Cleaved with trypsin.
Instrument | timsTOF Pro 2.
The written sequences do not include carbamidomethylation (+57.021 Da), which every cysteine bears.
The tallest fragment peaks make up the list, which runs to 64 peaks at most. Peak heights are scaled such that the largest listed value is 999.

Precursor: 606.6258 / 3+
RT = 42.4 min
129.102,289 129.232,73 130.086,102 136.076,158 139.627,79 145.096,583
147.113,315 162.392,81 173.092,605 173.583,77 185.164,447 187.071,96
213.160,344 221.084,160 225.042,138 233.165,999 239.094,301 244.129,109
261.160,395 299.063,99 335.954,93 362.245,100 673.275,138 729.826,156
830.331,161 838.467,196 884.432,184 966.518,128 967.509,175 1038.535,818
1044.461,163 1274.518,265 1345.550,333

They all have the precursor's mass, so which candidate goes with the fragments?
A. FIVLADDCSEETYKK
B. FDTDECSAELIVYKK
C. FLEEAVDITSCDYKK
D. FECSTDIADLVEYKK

Best fit: A
Matched b and y ion counts: 8 for A, 1 for B, 2 for C and 1 for D.

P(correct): 99%
Peak identities: 147.113 y1, 884.432 y7, 1044.461 y8, 1274.518 y10, 1345.550 y11, 673.275 y11++, 729.826 y12++, 261.160 b2, 129.102 y1-H2O, 130.086 y1-NH3, 233.165 a2, 136.076 imm(Y)